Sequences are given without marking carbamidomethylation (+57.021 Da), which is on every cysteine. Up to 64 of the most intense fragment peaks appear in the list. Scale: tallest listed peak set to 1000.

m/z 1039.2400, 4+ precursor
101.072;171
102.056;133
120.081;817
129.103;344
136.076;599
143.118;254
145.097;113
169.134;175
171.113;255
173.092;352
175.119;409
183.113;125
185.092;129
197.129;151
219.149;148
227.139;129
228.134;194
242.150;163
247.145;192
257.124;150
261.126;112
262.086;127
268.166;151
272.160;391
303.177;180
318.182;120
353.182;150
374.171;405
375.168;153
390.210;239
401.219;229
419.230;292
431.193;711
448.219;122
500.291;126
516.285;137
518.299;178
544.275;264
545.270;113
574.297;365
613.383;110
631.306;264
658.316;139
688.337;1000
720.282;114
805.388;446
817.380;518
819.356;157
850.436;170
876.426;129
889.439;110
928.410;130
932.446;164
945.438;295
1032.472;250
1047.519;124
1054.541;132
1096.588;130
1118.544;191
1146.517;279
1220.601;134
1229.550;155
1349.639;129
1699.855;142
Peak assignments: y1 +R = 175.119; y2 +Q = 303.177; y3 +S = 390.210; y5 +PS = 574.297; y7 +GG = 688.337; y8 +E = 817.380; y9 +Q = 945.438; y10 +S = 1032.472; y11 +N = 1146.517; b2 +QV = 228.134; b4 +YG = 448.219; y9-NH3 = 928.410; y12-CH4SO = 1229.550; b3-NH3 = 374.171; b4-NH3 = 431.193; b5-NH3 = 544.275; b6-NH3 = 658.316; b7-NH3 = 805.388; b8-NH3 = 876.426; b11-NH3 = 1220.601; b12-NH3 = 1349.639; a1 = 101.072; GL-CO internal = 143.118; AT-CO internal = 145.097; GL internal = 171.113; AT internal = 173.092; PS internal = 185.092; IM[+15.9949] internal = 261.126; M[+15.9949]N internal = 262.086; NIM[+15.9949] internal = 375.168; imm E = 102.056; imm F = 120.081; imm Y = 136.076
Assignment: QVYGLNFASKEEATTFSNAMLFALNIM[+15.9949]NSQEGGPSSQR
P(correct): 60%
Next best: QVYGLNFASKEEATTFSNAM[+15.9949]LFALNIMNSQEGGPSSQR (confidence 30%)
Protein: Ena/VASP-like protein (EVL, Q9UI08)
Residues: 86-123
Neutral mass: 4152.931 Da

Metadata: Species sampled: Homo sapiens. Sample conditions: material: peripheral blood mononuclear cells; treatment: inflammatory stimulation; extract: nuclear proteins; method: Q Exactive LC-MS/MS. Enzymatic digestion was performed using trypsin. Spectra were acquired by HCD fragmentation.